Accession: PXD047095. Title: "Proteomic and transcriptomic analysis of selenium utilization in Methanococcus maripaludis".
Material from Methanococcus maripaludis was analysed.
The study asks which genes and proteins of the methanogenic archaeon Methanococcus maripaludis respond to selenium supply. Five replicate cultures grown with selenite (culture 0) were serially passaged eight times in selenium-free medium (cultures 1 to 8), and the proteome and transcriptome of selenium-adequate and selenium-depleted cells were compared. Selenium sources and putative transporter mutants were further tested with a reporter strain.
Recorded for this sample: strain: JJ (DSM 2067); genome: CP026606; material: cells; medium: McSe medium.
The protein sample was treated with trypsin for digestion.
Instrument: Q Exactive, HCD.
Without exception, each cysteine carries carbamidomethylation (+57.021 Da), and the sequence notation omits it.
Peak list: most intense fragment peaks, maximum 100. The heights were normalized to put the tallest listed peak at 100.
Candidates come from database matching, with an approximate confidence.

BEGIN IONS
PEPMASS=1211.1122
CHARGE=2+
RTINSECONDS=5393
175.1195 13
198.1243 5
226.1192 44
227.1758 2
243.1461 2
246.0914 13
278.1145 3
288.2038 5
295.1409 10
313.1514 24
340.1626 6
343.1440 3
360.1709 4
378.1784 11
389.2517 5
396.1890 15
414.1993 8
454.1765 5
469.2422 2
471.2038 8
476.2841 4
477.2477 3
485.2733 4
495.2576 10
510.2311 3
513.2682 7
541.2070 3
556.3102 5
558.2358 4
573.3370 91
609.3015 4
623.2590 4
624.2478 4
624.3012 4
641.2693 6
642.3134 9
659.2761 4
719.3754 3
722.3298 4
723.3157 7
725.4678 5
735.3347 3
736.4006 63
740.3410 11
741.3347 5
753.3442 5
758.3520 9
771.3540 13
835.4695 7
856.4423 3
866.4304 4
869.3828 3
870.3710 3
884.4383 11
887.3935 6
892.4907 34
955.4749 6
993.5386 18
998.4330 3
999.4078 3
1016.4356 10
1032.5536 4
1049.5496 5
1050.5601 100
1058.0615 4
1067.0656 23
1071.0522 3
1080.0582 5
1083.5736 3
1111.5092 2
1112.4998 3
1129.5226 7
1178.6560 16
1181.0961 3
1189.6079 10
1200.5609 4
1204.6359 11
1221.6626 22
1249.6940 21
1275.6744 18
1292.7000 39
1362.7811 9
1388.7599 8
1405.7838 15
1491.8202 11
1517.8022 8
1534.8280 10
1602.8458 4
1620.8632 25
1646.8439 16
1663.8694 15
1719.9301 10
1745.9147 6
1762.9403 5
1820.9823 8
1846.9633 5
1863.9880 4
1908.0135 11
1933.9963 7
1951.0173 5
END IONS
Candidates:
- MNPQSTVEEIAK(+43.01)GTGVYPSTIR (confidence 0.90)
PTMs: carbamylation on K12; Precursor mass error: +3.8 ppm
Fragment ions:
- y10, 1050.5601
- y5, 573.3370
- y6, 736.4006
- int PQ, 226.1192
- y12, 1292.7000
- y8, 892.4907
- int PQS, 313.1514
- y11, 1221.6626
- y12-NH3, 1275.6744
- y9, 993.5386
- y15-NH3, 1646.8439
- y13, 1405.7838
- y15, 1663.8694
- b2, 246.0914
- y1, 175.1195
- b7-H2O, 740.3410
- y11-NH3, 1204.6359
- b9, 1016.4356
- y14, 1534.8280
- int PQS-H2O, 295.1409
- int PQSTVE, 642.3134
- b7, 758.3520
- int PQST, 414.1993
- b4, 471.2038
- y13-NH3, 1388.7599
- y14-NH3, 1517.8022
- int PQSTV, 513.2682
- y7, 835.4695
- y18-NH3, 1933.9963
- b10, 1129.5226
- int NPQ, 340.1626
- y16-NH3, 1745.9147
- b6-H2O, 641.2693
- b8, 887.3935
- y5-NH3, 556.3102
- y2, 288.2038
- b4-NH3, 454.1765
- y16, 1762.9403
- y3, 389.2517
- y17-NH3, 1846.9633
- y18, 1951.0173
- y20-NH3^2, 1080.0582
- int PQ-CO, 198.1243
- b5, 558.2358
- y17, 1863.9880
- y4, 476.2841
- b11, 1200.5609
- y10-H2O, 1032.5536
- int EIAK(+43.01), 485.2733
- y6-NH3, 719.3754
- b9-NH3, 999.4078
- b5-NH3, 541.2070
- b9-H2O, 998.4330
- b8-H2O, 869.3828
- b3, 343.1440
- b8-NH3, 870.3710
- b10-NH3, 1112.4998
- int AK(+43.01), 243.1461
- b10-H2O, 1111.5092